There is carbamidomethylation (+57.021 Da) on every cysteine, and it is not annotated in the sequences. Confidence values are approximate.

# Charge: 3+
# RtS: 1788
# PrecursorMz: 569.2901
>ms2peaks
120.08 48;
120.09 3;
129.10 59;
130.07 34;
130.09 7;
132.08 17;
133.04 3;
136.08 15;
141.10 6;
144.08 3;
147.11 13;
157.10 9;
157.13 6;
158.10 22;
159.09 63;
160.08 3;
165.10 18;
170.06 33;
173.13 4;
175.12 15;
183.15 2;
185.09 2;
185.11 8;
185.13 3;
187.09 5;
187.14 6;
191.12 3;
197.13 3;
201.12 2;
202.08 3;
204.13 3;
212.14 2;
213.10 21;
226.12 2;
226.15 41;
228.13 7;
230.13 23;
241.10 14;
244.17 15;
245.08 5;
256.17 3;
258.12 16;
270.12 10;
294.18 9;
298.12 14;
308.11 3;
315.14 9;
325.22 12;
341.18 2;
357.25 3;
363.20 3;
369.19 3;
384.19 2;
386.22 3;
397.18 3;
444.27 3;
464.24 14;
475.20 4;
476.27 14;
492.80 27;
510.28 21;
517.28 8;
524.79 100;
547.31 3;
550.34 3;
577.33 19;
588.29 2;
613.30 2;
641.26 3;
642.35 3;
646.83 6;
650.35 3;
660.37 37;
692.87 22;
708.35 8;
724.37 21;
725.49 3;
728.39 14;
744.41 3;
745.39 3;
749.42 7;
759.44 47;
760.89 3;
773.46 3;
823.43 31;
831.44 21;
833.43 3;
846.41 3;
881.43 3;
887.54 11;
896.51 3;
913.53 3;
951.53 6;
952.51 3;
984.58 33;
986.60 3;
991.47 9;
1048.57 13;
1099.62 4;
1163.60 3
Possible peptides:
* WAGVEDPKVM[Oxidation]ITTSR [99%]
PTMs: oxidation on M10
Calculated mass: 1704.8505 Da
Precursor error: -1.2 ppm
Backbone bonds with an ion: 12 of 14
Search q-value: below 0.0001
Protein: U3 small nucleolar ribonucleoprotein protein IMP4 (IMP4, Q96G21)
Protein positions: 77-91
Protein's organism: Homo sapiens
Observed mass: 1704.848 Da
Residues the ladder does not order: W1-A2, T13-S14
Annotation:
mz,ion
524.79,y_9(2+)
159.09,imm W
759.44,y_7-64
660.37,y_6-64
984.58,y_9-64
823.43,y_7
492.80,y_9-64(2+)
230.13,a_2
724.37,y_6
577.33,y_5
258.12,b_2
175.12,y_1
476.27,y_8(2+)
464.24,y_4
1048.57,y_9
325.22,internal PKV
315.14,b_3
228.13,internal AGV
646.83,y_11(2+)
951.53,y_8
1099.62,y_10-64
444.27,y_8-64(2+)
363.20,y_3
1163.60,y_10
613.30,b_11-17(2+)
341.18,internal DPK

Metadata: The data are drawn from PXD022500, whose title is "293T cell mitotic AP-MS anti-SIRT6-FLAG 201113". The biological material was derived from Homo sapiens. Sample conditions: strain: HEK293T; material: cells; treatment: paclitaxel (mitotic arrest); time: mitosis; medium: DMEM with 10% fetal bovine serum; extract: anti-FLAG immunoprecipitation, in-gel digest. Protein cleavage by trypsin. For these measurements the instrument was Q Exactive HF and fragmentation was done by HCD.